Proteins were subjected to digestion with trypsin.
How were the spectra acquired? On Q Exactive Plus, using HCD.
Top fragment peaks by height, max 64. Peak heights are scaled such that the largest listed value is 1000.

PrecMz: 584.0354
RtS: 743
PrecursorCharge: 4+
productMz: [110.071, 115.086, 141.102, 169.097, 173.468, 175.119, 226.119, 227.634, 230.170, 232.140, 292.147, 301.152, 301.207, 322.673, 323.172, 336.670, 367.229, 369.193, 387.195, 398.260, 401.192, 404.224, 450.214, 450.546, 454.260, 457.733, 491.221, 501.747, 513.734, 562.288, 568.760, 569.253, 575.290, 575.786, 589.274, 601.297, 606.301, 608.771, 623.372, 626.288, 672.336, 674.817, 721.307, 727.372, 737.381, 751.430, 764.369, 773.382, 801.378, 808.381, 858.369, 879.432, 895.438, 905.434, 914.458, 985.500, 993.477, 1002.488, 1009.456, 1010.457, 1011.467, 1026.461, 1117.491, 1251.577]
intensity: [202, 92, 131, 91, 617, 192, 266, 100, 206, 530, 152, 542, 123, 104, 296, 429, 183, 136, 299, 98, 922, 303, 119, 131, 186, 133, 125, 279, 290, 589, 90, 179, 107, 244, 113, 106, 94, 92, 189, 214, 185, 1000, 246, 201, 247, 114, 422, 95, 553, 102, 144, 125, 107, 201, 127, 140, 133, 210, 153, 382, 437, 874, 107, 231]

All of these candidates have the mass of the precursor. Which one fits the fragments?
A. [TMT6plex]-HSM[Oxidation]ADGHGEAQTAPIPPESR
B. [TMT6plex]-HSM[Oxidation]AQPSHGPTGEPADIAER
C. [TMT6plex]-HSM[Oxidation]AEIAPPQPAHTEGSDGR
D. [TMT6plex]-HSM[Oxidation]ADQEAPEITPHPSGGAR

C.

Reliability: very high, 99%
Fragment annotation:
* 175.119 = y1
* 232.140 = y2
* 491.221 = y5
* 721.307 = y7
* 858.369 = y8
* 1026.461 = y10
* 513.734 = y10++
* 1251.577 = y12
* 626.288 = y12++
* 674.817 = y13++
* 450.214 = y13+++
* 367.229 = b1
* 454.260 = b2
* 227.634 = b2++
* 601.297 = b3
* 301.152 = b3++
* 672.336 = b4
* 336.670 = b4++
* 801.378 = b5
* 401.192 = b5++
* 914.458 = b6
* 457.733 = b6++
* 985.500 = b7
* 568.760 = y11-H2O++
* 569.253 = y11-NH3++
* 292.147 = b3-H2O++
* 737.381 = b5-CH4SO
* 773.382 = a5
* 141.102 = internal AP-CO
* 169.097 = internal AP
* 226.119 = internal PQ
* 323.172 = internal PPQ
* 110.071 = H immonium
* 230.170 = tag ion
* 450.546 = y13+++ 13C